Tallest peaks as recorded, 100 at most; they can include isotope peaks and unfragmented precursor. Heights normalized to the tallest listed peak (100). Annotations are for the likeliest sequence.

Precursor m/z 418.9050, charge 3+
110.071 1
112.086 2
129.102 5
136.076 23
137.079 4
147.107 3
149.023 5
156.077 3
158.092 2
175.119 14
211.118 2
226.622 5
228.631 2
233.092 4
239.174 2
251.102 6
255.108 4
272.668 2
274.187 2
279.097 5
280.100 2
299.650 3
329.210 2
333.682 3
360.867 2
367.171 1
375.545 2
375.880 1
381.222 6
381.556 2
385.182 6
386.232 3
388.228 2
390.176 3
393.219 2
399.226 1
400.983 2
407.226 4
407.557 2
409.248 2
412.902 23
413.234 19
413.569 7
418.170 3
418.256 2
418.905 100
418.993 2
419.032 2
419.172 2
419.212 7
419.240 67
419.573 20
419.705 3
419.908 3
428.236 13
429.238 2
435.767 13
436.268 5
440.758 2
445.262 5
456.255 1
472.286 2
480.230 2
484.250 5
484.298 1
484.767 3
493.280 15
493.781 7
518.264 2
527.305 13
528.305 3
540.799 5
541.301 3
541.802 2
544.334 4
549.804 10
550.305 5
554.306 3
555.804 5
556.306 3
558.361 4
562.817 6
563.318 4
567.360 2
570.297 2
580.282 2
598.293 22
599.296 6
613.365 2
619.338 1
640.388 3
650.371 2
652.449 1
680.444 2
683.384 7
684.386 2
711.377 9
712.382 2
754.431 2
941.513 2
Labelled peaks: prec+++ (418.905), prec-H2O+++ (412.902), b5 (598.293), prec-H2O+++ isotope (413.234), y8++ (493.280), y1 (175.119), y3-NH3 (428.236), y4-NH3 (527.305), y7++ (435.767), b6 (711.377), a6 (683.384), prec-H2O+++ 2nd isotope (413.569), y8++ isotope (493.781), y9+++ (381.222), b5 isotope (599.296), y9-NH3++ (562.817), b3 (385.182), y7++ isotope (436.268), b4 (484.250), y3 (445.262), b9++ (540.799), y9-NH3++ isotope (563.318), y4 (544.334), y4-NH3 isotope (528.305), b9++ isotope (541.301), y8-NH3++ (484.767), y5-NH3 (640.388), y6++ (386.232), b5++ (299.650), y5++ (329.210), b5-H2O (580.282), a6 isotope (684.386), b6 isotope (712.382), imm R-NH3 (112.086), b9++ 2nd isotope (541.802), y3-NH3 isotope (429.238), y9+++ isotope (381.556), y4++ (272.668), y1-NH3 (158.092), a5 (570.297), y6-NH3 (754.431), a4 (456.255), b3-H2O (367.171)
Potential peptides:
1. [Acetyl]-ARDVNIVNRR | 0.85
PTMs: acetylation on the N-terminus | Molecular formula: C51H91N21O16 | Calculated monoisotopic mass: 1253.6953 Da | Precursor error: -1.7 ppm | Share of listed intensity explained: 57% | Bonds covered: 8 of 9 | From protein: Condensin complex subunit 3 (YCG1, Q06680) | Location: 244-253 | Organism: Saccharomyces cerevisiae | Neutral mass: 1253.693 Da | Order taken from the database: N8-R9

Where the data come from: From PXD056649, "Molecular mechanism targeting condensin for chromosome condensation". Sample origin: Saccharomyces cerevisiae. Sample details: material: recombinant Sgo1 (350-590) with Ycg1 (6-932, delta 499-555)-Brn1 (384-529); treatment: BS3 crosslinking; extract: gel band, trypsin digest. Enzyme used for proteolysis: trypsin. Instrument of acquisition: Orbitrap Fusion Lumos.